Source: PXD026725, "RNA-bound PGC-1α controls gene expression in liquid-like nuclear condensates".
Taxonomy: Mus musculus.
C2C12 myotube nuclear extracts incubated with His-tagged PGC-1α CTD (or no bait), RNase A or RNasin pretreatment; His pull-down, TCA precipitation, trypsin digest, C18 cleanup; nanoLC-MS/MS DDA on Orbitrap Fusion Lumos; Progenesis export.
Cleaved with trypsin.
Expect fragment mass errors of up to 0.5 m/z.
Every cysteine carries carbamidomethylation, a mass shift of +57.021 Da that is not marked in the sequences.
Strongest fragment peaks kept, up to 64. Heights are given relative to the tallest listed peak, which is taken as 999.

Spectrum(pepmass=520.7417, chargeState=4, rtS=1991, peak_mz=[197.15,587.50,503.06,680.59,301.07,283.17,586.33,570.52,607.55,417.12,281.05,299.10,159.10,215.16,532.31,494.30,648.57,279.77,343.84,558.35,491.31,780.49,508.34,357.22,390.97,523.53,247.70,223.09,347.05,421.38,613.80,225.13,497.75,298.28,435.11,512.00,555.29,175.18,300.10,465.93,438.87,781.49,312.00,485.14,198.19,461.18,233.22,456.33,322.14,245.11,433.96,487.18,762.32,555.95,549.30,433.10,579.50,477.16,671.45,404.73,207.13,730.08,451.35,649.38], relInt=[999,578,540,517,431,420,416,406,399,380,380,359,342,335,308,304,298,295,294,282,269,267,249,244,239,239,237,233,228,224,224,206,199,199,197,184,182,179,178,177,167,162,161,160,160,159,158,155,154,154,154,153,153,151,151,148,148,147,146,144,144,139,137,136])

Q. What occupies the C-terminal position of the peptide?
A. It is arginine (R).

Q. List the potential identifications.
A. ELEDAYWKDEDKHVM[+15.9949]R (0.99)

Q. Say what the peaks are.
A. 587.50 = y9^2+; 680.59 = y10^2+; 570.52 = y13^3+; 159.10 = imm. W; 215.16 = a2; 532.31 = y12^3+; 558.35 = y4 or b5; 523.53 = y8^2+; 421.38 = y3; 225.13 = b2-H2O; 175.18 = y1; 322.14 = y2; 487.18 = b4; 762.32 = y11^2+ or b12^2+

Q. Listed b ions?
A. b4.

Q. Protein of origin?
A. Coiled-coil domain-containing protein 124 (Ccdc124, Q9D8X2), residues 33 to 48.

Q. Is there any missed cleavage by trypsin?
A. The count is 2, after K8 and K12.

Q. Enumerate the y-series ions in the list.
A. y1, y2, y3, y8, y9, y10, y12 and y13.